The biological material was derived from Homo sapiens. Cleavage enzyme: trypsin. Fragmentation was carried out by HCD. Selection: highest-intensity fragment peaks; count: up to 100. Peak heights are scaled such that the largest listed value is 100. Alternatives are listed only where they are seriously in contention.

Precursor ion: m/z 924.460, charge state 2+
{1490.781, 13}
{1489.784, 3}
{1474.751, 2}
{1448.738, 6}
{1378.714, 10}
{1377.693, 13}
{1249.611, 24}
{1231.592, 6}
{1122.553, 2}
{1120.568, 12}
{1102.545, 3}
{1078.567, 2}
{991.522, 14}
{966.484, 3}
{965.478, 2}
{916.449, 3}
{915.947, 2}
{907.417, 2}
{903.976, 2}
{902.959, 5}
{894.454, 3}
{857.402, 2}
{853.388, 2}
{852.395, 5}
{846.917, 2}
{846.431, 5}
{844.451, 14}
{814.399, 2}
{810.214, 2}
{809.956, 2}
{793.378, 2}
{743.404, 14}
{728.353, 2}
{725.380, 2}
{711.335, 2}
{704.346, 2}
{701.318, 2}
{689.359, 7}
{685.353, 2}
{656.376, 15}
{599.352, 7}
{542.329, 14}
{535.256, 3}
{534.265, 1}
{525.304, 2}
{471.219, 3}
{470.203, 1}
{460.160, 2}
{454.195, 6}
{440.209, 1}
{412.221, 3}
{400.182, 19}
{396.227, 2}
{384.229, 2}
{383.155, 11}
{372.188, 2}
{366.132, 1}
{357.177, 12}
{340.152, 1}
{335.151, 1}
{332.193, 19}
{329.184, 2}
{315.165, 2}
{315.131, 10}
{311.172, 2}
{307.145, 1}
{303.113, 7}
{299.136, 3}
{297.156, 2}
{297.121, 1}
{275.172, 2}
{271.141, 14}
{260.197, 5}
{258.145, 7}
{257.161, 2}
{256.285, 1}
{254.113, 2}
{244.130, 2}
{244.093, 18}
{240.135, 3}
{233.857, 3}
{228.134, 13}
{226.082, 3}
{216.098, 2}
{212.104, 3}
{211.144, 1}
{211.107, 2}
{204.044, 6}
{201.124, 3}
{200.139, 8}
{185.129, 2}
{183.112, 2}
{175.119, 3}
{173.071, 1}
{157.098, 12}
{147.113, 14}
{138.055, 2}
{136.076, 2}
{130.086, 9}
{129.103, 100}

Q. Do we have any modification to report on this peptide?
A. Yes, namely carbamylation on the N-terminus.

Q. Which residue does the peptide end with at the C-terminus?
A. K, lysine.

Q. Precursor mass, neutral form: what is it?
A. The value is 1846.905 Da, the product of (m/z − 1.00728) and 2.

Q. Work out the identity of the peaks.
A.
147.113	y1
275.172	y2
332.193	y3
542.329	y5
599.352	y6
656.376	y7
743.404	y8
844.451	y9
991.522	y10
1120.568	y11
1249.611	y12
1377.693	y13
689.359	y13²⁺
1448.738	y14
157.098	b1
271.141	b2
400.182	b3
471.219	b4
728.353	b6
857.402	b7
130.086	y1-NH3
257.161	y2-H2O
258.145	y2-NH3
315.165	y3-NH3
525.304	y5-NH3
1102.545	y11-H2O
1231.592	y12-H2O
254.113	b2-NH3
383.155	b3-NH3
454.195	b4-NH3
711.335	b6-NH3
129.103	a1
372.188	a3
915.947	precursor-NH3²⁺
200.139	internal-AK
211.144	internal-PL
212.104	internal-GGP
216.098	internal-NE-CO
226.082	internal-NE-H2O
244.093	internal-NE
297.121	internal-NEA-H2O
299.136	internal-SGGP
311.172	internal-EAK-H2O
315.131	internal-NEA
329.184	internal-EAK
396.227	internal-PLGQ
916.449	precursor-NH3²⁺ 13C

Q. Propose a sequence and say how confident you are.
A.
1. (+43.01)-LNEAKEEFTSGGPLGQK 0.99

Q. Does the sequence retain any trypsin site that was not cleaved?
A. Missed after K5; count 1.

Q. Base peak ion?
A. mz=129.103; ion=a1; description=the first residue (L), charge 1+, minus CO